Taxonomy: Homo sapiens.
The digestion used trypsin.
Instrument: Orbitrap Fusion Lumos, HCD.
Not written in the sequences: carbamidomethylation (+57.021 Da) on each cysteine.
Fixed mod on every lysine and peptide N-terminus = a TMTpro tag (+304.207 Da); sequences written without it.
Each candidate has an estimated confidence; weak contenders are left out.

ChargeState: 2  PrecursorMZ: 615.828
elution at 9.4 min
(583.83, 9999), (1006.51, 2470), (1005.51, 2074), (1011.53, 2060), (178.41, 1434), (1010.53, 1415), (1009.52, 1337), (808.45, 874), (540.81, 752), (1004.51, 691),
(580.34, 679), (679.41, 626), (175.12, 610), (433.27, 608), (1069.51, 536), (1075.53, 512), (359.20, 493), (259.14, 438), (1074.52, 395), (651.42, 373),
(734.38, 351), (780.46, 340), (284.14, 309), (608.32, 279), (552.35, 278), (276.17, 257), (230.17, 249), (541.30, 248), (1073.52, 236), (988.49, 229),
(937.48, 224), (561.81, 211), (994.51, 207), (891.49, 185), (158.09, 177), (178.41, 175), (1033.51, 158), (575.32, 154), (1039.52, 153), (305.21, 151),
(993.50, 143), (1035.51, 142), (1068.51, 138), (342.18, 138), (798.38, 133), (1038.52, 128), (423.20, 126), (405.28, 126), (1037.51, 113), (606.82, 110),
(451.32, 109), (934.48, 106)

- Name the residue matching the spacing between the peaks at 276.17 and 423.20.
  Gap: 147.03 | Match: methionine (M) with oxidation | Residue mass: 147.04

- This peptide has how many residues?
  7 amino acid residues.

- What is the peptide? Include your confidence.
  - QFVEM[Oxidation]TR - confident

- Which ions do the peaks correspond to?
  p-CH4SO^2 583.83, b4 808.45, b2 580.34, b3 679.41, y1 175.12, b1 433.27, y3-CH4SO 359.20, y2-NH3 259.14, a3 651.42, y6-CH4SO 734.38, a4 780.46, a2 552.35, y2 276.17, b5-H2O 937.48, b5-CH4SO 891.49, y1-NH3 158.09, b6-H2O M+1 1039.52, whole tag 305.21, y6 798.38, b6-H2O 1038.52, y3 423.20, a1 405.28, p-H2O^2 606.82

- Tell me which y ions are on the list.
  y1, y2, y3 and y6.